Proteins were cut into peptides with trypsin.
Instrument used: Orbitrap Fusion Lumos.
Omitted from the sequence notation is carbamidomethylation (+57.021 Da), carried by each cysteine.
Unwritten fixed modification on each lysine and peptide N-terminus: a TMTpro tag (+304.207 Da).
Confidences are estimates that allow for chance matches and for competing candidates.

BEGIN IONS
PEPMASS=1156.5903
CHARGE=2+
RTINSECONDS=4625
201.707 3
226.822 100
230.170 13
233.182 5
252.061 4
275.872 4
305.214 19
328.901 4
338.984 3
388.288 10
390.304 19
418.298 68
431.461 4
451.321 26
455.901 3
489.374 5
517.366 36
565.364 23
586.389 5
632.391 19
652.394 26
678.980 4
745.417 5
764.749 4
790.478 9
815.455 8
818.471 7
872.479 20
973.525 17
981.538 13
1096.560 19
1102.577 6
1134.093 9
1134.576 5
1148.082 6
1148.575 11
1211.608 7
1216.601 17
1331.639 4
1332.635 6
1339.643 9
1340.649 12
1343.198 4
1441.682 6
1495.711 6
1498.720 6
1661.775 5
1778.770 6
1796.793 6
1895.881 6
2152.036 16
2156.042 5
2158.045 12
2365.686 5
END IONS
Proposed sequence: LVS[Formyl]WYDNETGYSNK
Confidence: high, 90%
Alternatives: -
Modified residues: formylation on S3; Formula: C92[13C]14H156N20[15N]4O33; Calculated mass: 2311.1618 Da; Observed mass: 2311.166 Da; Order not fixed by the main ion series: none
Assignments: {"305.214": "whole tag", "390.304": "a1", "418.298": "b1", "451.321": "y1", "489.374": "a2", "517.366": "b2", "565.364": "y2", "632.391": "b3", "652.394": "y3", "790.478": "a4", "815.455": "y4", "818.471": "b4", "872.479": "y5", "973.525": "y6", "981.538": "b5", "1096.560": "b6", "1102.577": "y7", "1148.082": "p-NH3 2+", "1148.575": "p-NH3 2+ 13C", "1216.601": "y8", "1331.639": "y9", "1332.635": "y9 13C", "1339.643": "b8", "1340.649": "b8 13C", "1778.770": "y12-NH3"}